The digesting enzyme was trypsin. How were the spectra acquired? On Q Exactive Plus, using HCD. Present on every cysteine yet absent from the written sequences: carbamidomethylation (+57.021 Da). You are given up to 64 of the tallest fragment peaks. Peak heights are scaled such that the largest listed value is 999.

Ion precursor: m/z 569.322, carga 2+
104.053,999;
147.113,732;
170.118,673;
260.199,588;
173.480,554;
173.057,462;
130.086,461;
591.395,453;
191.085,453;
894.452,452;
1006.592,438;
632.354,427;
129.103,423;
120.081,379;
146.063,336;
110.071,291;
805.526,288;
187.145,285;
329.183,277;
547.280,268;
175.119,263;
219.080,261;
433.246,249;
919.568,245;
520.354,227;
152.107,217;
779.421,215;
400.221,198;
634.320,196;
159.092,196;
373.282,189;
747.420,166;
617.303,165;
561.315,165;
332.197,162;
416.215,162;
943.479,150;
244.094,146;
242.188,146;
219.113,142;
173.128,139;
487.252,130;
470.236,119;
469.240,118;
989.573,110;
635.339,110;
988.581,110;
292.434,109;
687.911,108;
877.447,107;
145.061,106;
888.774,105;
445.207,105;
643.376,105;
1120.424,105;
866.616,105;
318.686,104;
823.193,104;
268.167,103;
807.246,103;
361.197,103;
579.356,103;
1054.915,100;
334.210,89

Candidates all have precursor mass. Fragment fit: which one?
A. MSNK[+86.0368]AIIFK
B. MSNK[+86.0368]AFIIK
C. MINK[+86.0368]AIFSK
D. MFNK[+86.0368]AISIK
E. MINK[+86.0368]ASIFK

The peptide is MSNK[+86.0368]AFIIK (B). Matched b and y ion counts: 7 for A, 9 for B, 2 for C, 3 for D and 2 for E.

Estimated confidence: probable
Ions assigned: imm M = 104.05 | imm F = 120.08 | y1-H2O = 129.10 | y1-NH3 = 130.09 | y1 = 147.11 | a2 = 191.09 | b2 = 219.08 | y2-H2O = 242.19 | y2 = 260.20 | internal AFI = 332.20 | y3 = 373.28 | internal NK[+86.0368]A = 400.22 | internal SNK[+86.0368] = 416.22 | internal K[+86.0368]AF = 433.25 | internal SNK[+86.0368]A = 487.25 | y4 = 520.35 | y5 = 591.40 | y6 = 805.53 | y7 = 919.57 | y8-H2O = 988.58 | y8-NH3 = 989.57 | y8 = 1006.59